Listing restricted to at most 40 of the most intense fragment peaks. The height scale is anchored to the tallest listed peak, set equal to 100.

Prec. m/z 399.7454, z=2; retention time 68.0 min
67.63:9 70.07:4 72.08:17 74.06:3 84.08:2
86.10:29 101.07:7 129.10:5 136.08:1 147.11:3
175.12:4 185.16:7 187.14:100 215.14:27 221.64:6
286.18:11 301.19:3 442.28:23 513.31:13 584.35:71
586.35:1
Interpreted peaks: 175.12 = y1+ +R, 442.28 = y4+ +PIG, 221.64 = y4++, 513.31 = y5+ +A, 584.35 = y6+ +A, 215.14 = b2+ +TL, 286.18 = b3+ +A, 74.06 = a1+, 187.14 = a2+, 70.07 = immonium P, 86.10 = immonium L/I
Leading candidate: TLAAPIGR [high, 99%]
PTMs: none; Elemental formula: C35H63N11O10; Calculated mass: 797.4759 Da; Mass error: +0.4 ppm; Share of listed intensity explained: 84%; Backbone bonds with an ion: 4 of 7; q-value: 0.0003; Protein match: Ribonuclease R (rnr, Q88DE6); Protein positions: 749-756; Precursor neutral mass: 797.476 Da; Order taken from the database: T1-L2, P5-G7

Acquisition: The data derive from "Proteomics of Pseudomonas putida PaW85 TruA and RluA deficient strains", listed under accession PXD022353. Source species: Pseudomonas putida KT2440. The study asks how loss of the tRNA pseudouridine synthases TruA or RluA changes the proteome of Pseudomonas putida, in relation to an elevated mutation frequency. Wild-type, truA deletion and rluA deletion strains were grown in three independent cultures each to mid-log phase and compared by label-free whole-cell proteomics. Conditions of this sample: strain: PaW85 (KT2440 isogenic); material: whole cells; genotype: rluA deletion; medium: M9 glucose + casamino acids; time: mid-log phase. Digestion protease: trypsin. Recorded on LTQ Orbitrap XL.